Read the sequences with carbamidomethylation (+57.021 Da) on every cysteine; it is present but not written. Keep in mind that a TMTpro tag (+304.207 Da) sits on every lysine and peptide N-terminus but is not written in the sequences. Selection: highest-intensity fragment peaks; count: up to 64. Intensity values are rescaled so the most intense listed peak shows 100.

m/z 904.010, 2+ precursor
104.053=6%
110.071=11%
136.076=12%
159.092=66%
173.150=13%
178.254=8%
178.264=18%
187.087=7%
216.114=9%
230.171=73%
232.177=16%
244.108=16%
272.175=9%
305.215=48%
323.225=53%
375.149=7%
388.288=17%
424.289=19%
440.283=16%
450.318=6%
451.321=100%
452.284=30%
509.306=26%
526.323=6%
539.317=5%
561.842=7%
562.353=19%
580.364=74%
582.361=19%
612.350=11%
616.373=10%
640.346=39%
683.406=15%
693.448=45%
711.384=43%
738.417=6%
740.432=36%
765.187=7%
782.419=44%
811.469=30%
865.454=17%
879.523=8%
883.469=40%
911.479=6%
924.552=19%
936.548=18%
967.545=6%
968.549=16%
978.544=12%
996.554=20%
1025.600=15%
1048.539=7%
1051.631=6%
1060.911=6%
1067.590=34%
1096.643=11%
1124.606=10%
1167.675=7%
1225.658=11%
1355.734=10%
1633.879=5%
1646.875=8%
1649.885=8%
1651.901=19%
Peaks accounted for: 451.321 y1 +K; 582.361 y2 +M; 683.406 y3 +T; 740.432 y4 +G; 811.469 y5 +A; 924.552 y6 +L; 1025.600 y7 +T; 1096.643 y8 +A; 1167.675 y9 +A; 1355.734 y11 +GM; 452.284 b1 +F; 509.306 b2 +G; 640.346 b3 +M; 711.384 b4 +A; 782.419 b5 +A; 883.469 b6 +T; 996.554 b7 +L; 1067.590 b8 +A; 1124.606 b9 +G; 1225.658 b10 +T; 865.454 b6-H2O; 978.544 b7-H2O; 424.289 a1; 612.350 a3; 104.053 imm. M; 305.215 cleaved tag
Peptide candidates:
- FGMAATLAGTMK | 99%
PTMs: only the fixed ones
Intensity explained: 51%
Bonds covered: 11 of 11
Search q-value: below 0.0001
Organism: Mus musculus

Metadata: This sample is of Mus musculus origin. The sample: material: heart. The protease used was trypsin. The instrument was Orbitrap Fusion Lumos, and the fragmentation method was HCD.